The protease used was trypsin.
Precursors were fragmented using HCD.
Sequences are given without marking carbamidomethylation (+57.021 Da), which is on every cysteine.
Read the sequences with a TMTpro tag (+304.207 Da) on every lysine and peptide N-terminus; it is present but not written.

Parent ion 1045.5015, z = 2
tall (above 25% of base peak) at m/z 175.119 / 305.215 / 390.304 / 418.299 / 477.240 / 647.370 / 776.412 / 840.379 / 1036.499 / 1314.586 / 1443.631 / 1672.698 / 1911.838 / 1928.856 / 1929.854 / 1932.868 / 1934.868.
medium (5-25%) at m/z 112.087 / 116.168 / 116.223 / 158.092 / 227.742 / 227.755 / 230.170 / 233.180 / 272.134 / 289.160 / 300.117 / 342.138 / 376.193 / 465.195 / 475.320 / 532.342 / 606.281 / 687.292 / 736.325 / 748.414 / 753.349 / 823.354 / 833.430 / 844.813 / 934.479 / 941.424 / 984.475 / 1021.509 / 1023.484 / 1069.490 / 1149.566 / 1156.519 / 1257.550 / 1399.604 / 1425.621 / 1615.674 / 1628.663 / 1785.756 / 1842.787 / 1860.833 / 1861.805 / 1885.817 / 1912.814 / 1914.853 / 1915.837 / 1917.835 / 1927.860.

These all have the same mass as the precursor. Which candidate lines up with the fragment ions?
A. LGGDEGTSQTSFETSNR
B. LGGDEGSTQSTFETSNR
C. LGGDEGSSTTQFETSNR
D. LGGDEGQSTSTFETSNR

Best fit: A

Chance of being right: 0.99
Identified fragments: [(1443.631, "y13"), (418.299, "b1"), (647.370, "b4"), (1672.698, "y16"), (477.240, "y4"), (305.215, "cleaved tag"), (1314.586, "y12"), (390.304, "a1"), (1036.499, "precursor-H2O^2"), (175.119, "y1"), (840.379, "y7"), (776.412, "b5"), (1156.519, "y10"), (833.430, "b6"), (1425.621, "y13-H2O"), (475.320, "b2"), (941.424, "y8"), (753.349, "y6"), (934.479, "b7"), (376.193, "y3"), (272.134, "y2-NH3"), (289.160, "y2"), (112.087, "immonium R-NH3"), (1615.674, "y15"), (1069.490, "y9"), (158.092, "y1-NH3"), (1149.566, "b9"), (606.281, "y5"), (1021.509, "b8"), (748.414, "a5"), (1257.550, "y11"), (736.325, "y6-NH3"), (532.342, "b3"), (465.195, "TSFE internal"), (823.354, "y7-NH3")]